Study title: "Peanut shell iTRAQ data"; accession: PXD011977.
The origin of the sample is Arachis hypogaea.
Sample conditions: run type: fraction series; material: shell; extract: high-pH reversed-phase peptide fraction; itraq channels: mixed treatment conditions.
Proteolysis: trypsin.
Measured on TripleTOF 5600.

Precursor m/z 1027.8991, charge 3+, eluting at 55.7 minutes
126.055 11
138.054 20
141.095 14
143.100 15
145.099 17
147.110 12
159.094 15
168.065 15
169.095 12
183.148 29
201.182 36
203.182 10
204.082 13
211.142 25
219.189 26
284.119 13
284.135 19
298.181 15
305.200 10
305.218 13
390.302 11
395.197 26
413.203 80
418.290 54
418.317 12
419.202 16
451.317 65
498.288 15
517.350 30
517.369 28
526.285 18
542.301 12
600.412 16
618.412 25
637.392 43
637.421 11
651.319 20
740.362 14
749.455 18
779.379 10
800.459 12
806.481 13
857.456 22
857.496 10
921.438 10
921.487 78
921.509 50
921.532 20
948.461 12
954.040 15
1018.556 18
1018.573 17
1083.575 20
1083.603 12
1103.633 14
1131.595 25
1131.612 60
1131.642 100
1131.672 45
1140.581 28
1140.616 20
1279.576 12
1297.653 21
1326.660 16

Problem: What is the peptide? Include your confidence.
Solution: (+304.21)-IVTMGDPLPLSDLVDAGPEGYWK(+304.21) - confident, 99%

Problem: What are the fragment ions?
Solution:
159.094 imm(W)
390.302 a(1)
413.203 PLSD internal
418.290 b(1)
451.317 y(1)
517.369 b(2)
526.285 PLSDL internal
542.301 y(6)^2
600.412 b(3)-18
618.412 b(3)
637.392 y(2)
749.455 b(4)
800.459 y(3)
806.481 b(5)
857.496 y(4)
921.509 b(6)
1018.556 b(7)
1083.575 y(6)
1131.642 b(8)
1140.616 y(7)
1326.660 y(9)